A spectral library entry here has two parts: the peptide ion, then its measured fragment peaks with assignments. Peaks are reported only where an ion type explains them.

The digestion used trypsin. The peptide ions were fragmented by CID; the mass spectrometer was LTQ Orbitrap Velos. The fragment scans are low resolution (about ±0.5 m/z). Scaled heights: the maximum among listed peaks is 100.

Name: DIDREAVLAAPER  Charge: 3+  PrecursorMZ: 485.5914
236.67/5.7 y4++
272.10/5.3 y5++
328.67/30.8 y6++
378.22/3.7 y7++
400.26/30.0 b7++
401.21/70.4 y3
402.22/4.5 y3 isotope
413.98/4.0 y8++
456.75/100.0 b8++
469.35/11.4 y9-H2O++
472.24/66.4 y4
473.20/7.6 y4 isotope
478.29/8.0 y9++
492.35/22.4 b9++
527.81/99.4 b10++
543.30/78.9 y5
544.31/11.2 y5 isotope
613.78/10.4 y11++
656.32/20.7 y6
657.40/3.7 y6 isotope
700.37/11.7 b6
755.55/5.1 y7
799.41/45.6 b7
800.36/10.5 b7 isotope
912.48/7.7 b8
983.56/3.9 b9
Probability correct: 0.99

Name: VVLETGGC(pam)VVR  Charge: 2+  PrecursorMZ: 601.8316
274.14/5.7 y2
312.18/8.9 b3
373.18/6.2 y3
413.30/3.7 a4
441.23/16.1 b4
493.80/39.8 y9-H2O++
502.80/69.0 y9++
524.33/10.7 b5-H2O
542.33/15.1 b5
543.29/5.2 b5 isotope
547.36/6.5 y4
548.25/2.8 y4 isotope
552.30/6.3 y10++
581.37/9.5 b6-H2O
592.63/100.0 precursor-H2O++
656.42/4.2 b7
661.36/52.8 y6
662.48/7.1 y6 isotope
762.40/66.4 y7
763.44/14.9 y7 isotope
830.41/4.0 b8
873.44/4.4 y8-H2O
891.44/39.8 y8
892.41/8.4 y8 isotope
929.45/6.4 b9
1004.52/48.7 y9
1005.52/14.6 y9 isotope
1028.51/15.6 b10
1029.50/3.7 b10 isotope
Probability correct: 0.99

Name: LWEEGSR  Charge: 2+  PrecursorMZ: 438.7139
272.12/16.5 a2
300.12/50.0 b2
319.16/6.5 y3
429.83/20.3 precursor-H2O++
448.19/12.6 y4
558.26/4.1 b4
577.26/100.0 y5
578.24/8.5 y5 isotope
763.28/8.4 y6
Probability correct: 0.95

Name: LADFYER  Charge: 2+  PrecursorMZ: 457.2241
185.06/16.4 b2
300.15/8.3 b3
304.15/3.1 y2
419.24/5.3 a4
447.21/6.9 b4
448.30/27.3 precursor-H2O++
467.26/15.9 y3
468.32/1.5 y3 isotope
592.38/2.3 b5-H2O
593.23/1.0 b5-H2O isotope
610.34/1.8 b5
614.35/14.3 y4
615.30/3.0 y4 isotope
729.36/100.0 y5
730.36/20.8 y5 isotope
800.40/13.1 y6
801.47/2.6 y6 isotope
Probability correct: 0.99

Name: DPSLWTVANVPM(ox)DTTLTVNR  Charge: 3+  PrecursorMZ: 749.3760
388.21/4.2 y3
489.29/12.0 y4
542.45/6.8 b10++
573.52/14.6 y10-H2O++
582.46/100.0 y10++
599.35/4.4 b5
602.41/20.0 y5
603.38/3.9 y5 isotope
631.99/9.7 y11++
682.35/3.9 b6-H2O
688.79/3.7 y12++
703.47/6.7 y6
715.56/13.3 y13-H2O++
724.57/42.9 y13++
781.48/9.1 b7-H2O
799.35/17.3 b7
800.34/6.0 b7 isotope
804.62/6.3 y7
805.59/3.7 y7 isotope
814.07/10.6 b15-H2O++
870.60/22.1 b16-H2O++ or b8
917.74/9.9 y16++
974.18/5.4 y17++
979.60/23.3 b18++
984.53/9.4 b9
985.61/4.7 b9 isotope
1066.60/8.5 y9
1083.55/40.1 b10
1084.53/14.8 b10 isotope
1163.61/16.6 y10
1164.66/6.0 y10 isotope
Probability correct: 0.99